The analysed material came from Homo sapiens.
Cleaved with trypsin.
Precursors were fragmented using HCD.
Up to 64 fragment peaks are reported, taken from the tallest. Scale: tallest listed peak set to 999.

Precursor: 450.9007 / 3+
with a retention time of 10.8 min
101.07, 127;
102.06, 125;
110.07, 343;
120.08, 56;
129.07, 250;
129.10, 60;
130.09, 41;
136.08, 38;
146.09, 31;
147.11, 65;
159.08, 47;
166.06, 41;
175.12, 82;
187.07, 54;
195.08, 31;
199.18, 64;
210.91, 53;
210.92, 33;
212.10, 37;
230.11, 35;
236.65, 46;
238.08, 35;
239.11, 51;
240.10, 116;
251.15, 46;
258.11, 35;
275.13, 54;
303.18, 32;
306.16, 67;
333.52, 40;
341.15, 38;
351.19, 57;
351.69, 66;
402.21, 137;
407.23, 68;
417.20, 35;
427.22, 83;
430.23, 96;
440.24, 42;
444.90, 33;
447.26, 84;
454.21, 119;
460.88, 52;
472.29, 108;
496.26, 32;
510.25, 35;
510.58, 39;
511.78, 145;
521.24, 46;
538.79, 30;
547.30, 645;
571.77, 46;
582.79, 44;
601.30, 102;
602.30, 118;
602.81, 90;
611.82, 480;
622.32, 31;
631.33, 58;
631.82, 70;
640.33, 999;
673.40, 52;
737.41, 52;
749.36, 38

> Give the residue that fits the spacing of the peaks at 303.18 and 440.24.
gap=137.06; residue=histidine (H); residue mass=137.06

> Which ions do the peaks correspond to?
175.12 y1
303.18 y2
440.24 y3
737.41 y6
447.26 y7²⁺
511.78 y8²⁺
547.30 y9²⁺
611.82 y10²⁺
640.33 y11²⁺
427.22 y11³⁺
129.07 b2
258.11 b3
538.79 y9-NH3²⁺
602.81 y10-H2O²⁺
631.33 y11-H2O²⁺
631.82 y11-NH3²⁺
240.10 b3-H2O
101.07 a2
230.11 a3
444.90 precursor-H2O³⁺
159.08 internal GE-CO
187.07 internal GE
251.15 internal LH
102.06 Imm-E
110.07 Imm-H

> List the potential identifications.
AGEAERPSLHQR
Certainty: 0.99